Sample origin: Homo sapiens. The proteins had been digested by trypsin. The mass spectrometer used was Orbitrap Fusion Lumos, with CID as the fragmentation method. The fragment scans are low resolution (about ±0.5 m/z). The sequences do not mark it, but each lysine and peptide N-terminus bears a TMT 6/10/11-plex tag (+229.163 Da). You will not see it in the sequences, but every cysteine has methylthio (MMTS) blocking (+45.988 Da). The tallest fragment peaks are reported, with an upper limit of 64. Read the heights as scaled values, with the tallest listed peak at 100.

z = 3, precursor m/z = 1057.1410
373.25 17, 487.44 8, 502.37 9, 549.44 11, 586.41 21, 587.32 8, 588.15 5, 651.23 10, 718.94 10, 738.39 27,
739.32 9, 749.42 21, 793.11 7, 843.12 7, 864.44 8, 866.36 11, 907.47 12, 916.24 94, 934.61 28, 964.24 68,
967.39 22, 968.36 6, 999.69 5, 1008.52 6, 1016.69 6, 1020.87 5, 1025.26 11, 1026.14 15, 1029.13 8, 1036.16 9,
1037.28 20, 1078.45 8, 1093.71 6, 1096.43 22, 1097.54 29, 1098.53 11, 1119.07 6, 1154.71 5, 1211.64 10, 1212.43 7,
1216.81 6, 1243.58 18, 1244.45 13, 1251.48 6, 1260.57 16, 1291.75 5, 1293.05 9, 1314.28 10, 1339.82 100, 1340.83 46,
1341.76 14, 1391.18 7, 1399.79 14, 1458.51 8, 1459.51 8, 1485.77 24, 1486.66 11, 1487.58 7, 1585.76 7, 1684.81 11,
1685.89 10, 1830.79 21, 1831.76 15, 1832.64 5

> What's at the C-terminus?
Arginine, symbol R.

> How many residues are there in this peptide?
The peptide has 27 residues.

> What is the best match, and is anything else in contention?
SVAVYGQYGGQPCVGNAFETQSCEPTR (confidence 0.99)

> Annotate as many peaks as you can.
373.25: y3; 487.44: b3; 502.37: y4; 586.41: b4; 587.32: b4 isotope; 651.23: y5; 718.94: b12^2+; 738.39: y6; 739.32: y6 isotope; 749.42: b5; 793.11: y14^2+; 843.12: b14^2+; 866.36: y7; 916.24: y16^2+; 934.61: b7; 964.24: b17^2+; 967.39: y8; 968.36: y8 isotope; 1008.52: y18^2+; 1037.28: y19^2+ or b18^2+; 1078.45: y9-18; 1096.43: y9; 1097.54: b8; 1098.53: b8 isotope; 1154.71: b9; 1211.64: b10; 1216.81: b21^2+; 1243.58: y10; 1244.45: y10 isotope; 1260.57: b22^2+; 1339.82: b11; 1340.83: b11 isotope; 1485.77: y13; 1486.66: y13 isotope; 1585.76: b13; 1684.81: b14; 1685.89: b14 isotope; 1830.79: y16; 1831.76: y16 isotope

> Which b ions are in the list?
b3, b4, b5, b7, b8, b9, b10, b11, b12, b13, b14, b17, b21 and b22.

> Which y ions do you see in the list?
y3, y4, y5, y6, y7, y8, y9, y10, y13, y14, y16 and y18.